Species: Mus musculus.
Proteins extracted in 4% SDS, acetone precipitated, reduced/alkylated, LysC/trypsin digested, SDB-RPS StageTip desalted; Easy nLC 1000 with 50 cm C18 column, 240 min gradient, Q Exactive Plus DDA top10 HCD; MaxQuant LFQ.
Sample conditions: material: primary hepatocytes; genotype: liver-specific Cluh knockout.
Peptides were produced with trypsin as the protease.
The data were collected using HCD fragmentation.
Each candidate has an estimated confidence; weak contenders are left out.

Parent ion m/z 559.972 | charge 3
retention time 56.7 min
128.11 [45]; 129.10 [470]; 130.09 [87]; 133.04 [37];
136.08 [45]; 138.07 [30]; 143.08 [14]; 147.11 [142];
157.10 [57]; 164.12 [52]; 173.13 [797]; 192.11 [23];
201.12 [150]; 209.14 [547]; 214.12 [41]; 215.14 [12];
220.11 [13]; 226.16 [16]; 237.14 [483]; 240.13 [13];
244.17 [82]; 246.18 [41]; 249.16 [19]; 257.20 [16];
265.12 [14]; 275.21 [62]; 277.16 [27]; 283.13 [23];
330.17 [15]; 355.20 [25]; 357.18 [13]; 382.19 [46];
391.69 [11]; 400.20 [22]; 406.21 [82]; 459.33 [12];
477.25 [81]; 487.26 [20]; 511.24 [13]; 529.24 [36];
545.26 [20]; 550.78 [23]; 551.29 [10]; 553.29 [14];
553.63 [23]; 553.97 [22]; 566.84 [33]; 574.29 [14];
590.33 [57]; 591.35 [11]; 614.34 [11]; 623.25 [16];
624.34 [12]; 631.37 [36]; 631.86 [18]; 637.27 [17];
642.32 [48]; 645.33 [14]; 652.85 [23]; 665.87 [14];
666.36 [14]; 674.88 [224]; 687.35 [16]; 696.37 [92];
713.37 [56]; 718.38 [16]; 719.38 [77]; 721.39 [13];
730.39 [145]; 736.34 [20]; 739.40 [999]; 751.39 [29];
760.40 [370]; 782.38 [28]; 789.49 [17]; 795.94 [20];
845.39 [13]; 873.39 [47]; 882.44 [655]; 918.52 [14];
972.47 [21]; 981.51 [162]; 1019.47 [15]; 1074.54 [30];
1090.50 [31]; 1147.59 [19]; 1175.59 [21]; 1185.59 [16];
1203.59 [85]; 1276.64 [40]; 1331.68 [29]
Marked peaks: 739.40 is y13++, 173.13 is a2, 129.10 is y1-H2O, 674.88 is y12++, 201.12 is b2, 730.39 is y13-H2O++, 147.11 is y1, 130.09 is y1-NH3, 275.21 is y2, 566.84 is y10++, 553.97 is parent-H2O+++, 795.94 is y14++, 257.20 is y2-H2O, 330.17 is b3, 666.36 is y12-NH3++, 665.87 is y12-H2O++, 459.33 is y4
Best match: SIESETVRTSEAIKK
Estimated probability: 0.99
PTMs: none
Calculated monoisotopic mass: 1676.8945 Da
Intensity explained: 43%
Bonds covered: 7 of 14
Protein match: Mitochondrial import inner membrane translocase subunit TIM44 (Timm44, O35857)
Residues: 106-120
Protein's organism: Mus musculus
Neutral mass: 1676.894 Da